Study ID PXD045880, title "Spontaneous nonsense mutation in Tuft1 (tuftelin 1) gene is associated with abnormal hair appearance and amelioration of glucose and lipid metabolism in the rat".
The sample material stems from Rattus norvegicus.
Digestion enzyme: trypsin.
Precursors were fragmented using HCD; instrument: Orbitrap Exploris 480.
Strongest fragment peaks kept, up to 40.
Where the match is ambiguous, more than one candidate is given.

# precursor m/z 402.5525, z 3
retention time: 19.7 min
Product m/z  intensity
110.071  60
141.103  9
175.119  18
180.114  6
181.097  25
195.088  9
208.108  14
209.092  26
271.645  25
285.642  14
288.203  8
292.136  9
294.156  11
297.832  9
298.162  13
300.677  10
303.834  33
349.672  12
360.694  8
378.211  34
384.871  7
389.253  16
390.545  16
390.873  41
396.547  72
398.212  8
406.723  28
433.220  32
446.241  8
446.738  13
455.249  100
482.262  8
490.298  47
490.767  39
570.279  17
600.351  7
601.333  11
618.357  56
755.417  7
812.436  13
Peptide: QPAPGHQTTLR, almost certain, 99%
Mods: none
Calculated monoisotopic mass: 1204.6313 Da
Precursor mass error: +3.6 ppm
Explained intensity: 79%
Bonds covered: 9 of 10
Species: Rattus norvegicus
Precursor neutral mass: 1204.636 Da
Peak labels:
110.07 imm. H
175.12 y1
195.09 int(GH)
208.11 b2-H2O
209.09 b2-NH3
285.64 b6-H2O(2+)
288.20 y2
300.68 y5-H2O(2+)
303.83 y8(3+)
349.67 b7-H2O(2+)
378.21 y6(2+)
389.25 y3
396.55 precursor-H2O(3+)
398.21 y7-NH3(2+)
406.72 y7(2+)
433.22 b5-H2O
446.24 y8-H2O(2+)
446.74 y8-NH3(2+)
455.25 y8(2+)
490.30 y4
490.77 y9(2+)
570.28 b6-H2O
600.35 y5-H2O
601.33 y5-NH3
618.36 y5
755.42 y6
812.44 y7